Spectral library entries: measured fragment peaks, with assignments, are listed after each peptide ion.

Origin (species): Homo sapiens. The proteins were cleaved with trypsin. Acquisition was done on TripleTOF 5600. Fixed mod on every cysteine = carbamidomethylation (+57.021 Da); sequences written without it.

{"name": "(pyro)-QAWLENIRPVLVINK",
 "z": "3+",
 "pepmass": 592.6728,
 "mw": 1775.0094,
 "x": [84.045,84.083,86.098,102.056,120.081,129.100,130.087,136.078,159.095,187.077,226.123,243.140,244.128,261.160,263.129,272.172,310.174,334.176,341.155,359.189,369.142,369.163,372.181,374.241,381.707,424.214,454.240,470.320,473.310,482.258,533.301,583.370,604.360,611.281,623.292,639.387,646.342,647.901,648.421,699.353,704.374,704.439,704.956,717.430,760.355,762.422,762.455,782.519,789.438,792.505,804.413,875.483,884.459,903.453,903.533,907.543,921.558,935.581,994.500,1006.655,1034.654,1119.732,1147.723],
 "y": [17,16,51,19,20,20,23,17,48,24,25,18,20,28,17,21,17,14,14,14,26,34,17,22,34,22,17,20,25,14,16,26,25,14,20,18,14,100,22,14,25,28,31,32,25,74,29,37,20,23,16,20,22,20,17,16,28,17,17,15,28,26,20],
 "ion": ["a(1)","","imm(L/I)","imm(E)","","","y(1)-NH3","","","","","","y(2)-NH3","y(2)","","","","","a(3)","","","b(3)","","y(3)","","","","","y(4)","","","y(10) 2+","","b(5)","","y(11)-NH3 2+","","y(11) 2+","","","","y(12) 2+","","","","","","y(7)","","","","","","","","","","","b(8)","","y(9)-NH3","",""]}
Conf.: very strong, 99%

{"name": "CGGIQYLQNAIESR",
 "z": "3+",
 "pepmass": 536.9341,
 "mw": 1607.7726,
 "x": [84.043,86.095,101.070,136.073,158.090,175.117,199.180,200.186,227.176,242.148,243.109,251.160,262.150,275.084,360.172,365.190,388.152,388.167,391.182,391.200,405.201,425.216,462.266,504.256,504.284,506.210,516.201,516.224,523.225,529.768,549.170,553.251,575.312,575.338,629.403,630.400,634.268,651.292,662.268,672.341,679.274,679.295,689.363,690.382,745.424,764.379,783.367,792.350,792.379,793.383,800.378,800.401,817.369,817.424,817.449,828.397,845.480,846.457,846.490,846.526,856.457,913.479,920.455,959.559],
 "y": [10,44,9,38,8,14,20,9,9,10,10,9,24,23,24,13,13,13,15,32,14,14,9,8,73,8,12,50,8,9,19,10,64,12,10,15,24,19,24,16,50,49,100,11,13,12,8,11,14,16,29,35,10,60,16,9,12,21,40,9,8,8,16,12],
 "ion": ["","imm(L/I)","","imm(Y)","y(1)-NH3","y(1)","","","","","QN internal","","y(2)","b(3)","a(4)","","","b(4)","","y(3)","","","","","y(4)","","","b(5)","","","","","y(5)","","","","","","b(6)-NH3","y(6)-NH3","","b(6)","y(6)","","","a(7)","","","b(7)","","","y(7)-NH3","","y(7)","","","","","","","","y(8)-NH3","b(8)",""]}
Conf.: very strong, 99%

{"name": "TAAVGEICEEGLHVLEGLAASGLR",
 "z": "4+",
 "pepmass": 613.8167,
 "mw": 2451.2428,
 "x": [86.097,115.094,143.117,145.094,173.095,175.120,199.102,226.128,244.128,254.149,286.143,290.085,300.154,315.198,343.181,343.201,345.214,345.233,346.230,357.183,372.223,415.241,432.240,432.265,485.287,503.281,503.299,503.329,529.266,536.285,556.331,574.307,574.339,598.266,649.381,726.281,744.419,744.450,761.413,766.360,790.406,825.364,825.961,873.463,883.943,905.958,938.439,986.575,1026.444,1085.615,1106.544,1124.479,1124.530,1181.579,1222.672,1223.580,1237.575,1239.585,1366.599,1368.633,1423.625,1423.680,1424.646,1424.723],
 "y": [46,10,29,31,32,21,11,9,60,12,11,10,10,16,11,11,19,18,10,12,10,14,40,100,15,37,60,12,30,27,10,27,88,12,11,17,12,30,13,10,10,21,11,19,11,37,9,31,11,27,10,55,11,10,10,10,25,11,14,10,13,13,12,12],
 "ion": ["imm(L/I)","","","","b(2)","y(1)","","","b(3)","","VGE internal","CE internal","","","","b(4)","","y(3)","","AVGE internal","","y(4)-NH3","","y(4)","y(5)-H2O","","y(5)","","b(6)","","y(6)-H2O","","y(6)","","","","","y(8)","y(15) 2+","","b(15) 2+","","y(16) 2+","y(9)","","y(17) 2+","","y(10)","","y(11)","","","","","y(12)","","","","","","","","",""]}
Conf.: very strong, 99%